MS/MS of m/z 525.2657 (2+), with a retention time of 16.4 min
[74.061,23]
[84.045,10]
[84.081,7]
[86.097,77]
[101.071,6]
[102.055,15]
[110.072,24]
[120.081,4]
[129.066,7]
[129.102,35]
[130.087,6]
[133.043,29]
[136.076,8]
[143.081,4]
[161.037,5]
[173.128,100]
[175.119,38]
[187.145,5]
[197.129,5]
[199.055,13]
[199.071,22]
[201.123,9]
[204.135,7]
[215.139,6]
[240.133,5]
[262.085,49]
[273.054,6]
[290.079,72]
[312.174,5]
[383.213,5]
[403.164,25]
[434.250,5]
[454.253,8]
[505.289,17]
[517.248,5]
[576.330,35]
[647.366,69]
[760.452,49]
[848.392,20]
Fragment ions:
175.119 y1+
434.250 y3+
505.289 y4+
576.330 y5+
647.366 y6+
760.452 y7+
290.079 b2+
403.164 b3+
133.043 a1+
262.085 a2+
143.081 AA internal
84.045 imm E-H2O
84.081 imm K-NH3
86.097 imm L/I
102.055 imm E
Sequence: C[Carbamidomethyl]ELAAAMKR (very high, 99%)
PTMs: carbamidomethylation on C1 | Precursor mass error: +1.0 ppm | Species: Gallus gallus | Stretches of unproven order: C1-E2, M7-K8

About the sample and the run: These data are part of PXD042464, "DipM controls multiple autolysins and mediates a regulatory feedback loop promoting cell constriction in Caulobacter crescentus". Sample species: Caulobacter vibrioides. Sample details: strain: NA1000 derivative; material: cells; extract: anti-FLAG co-immunoprecipitation after formaldehyde crosslinking. The digestion used trypsin. Instrument: Q Exactive Plus, HCD.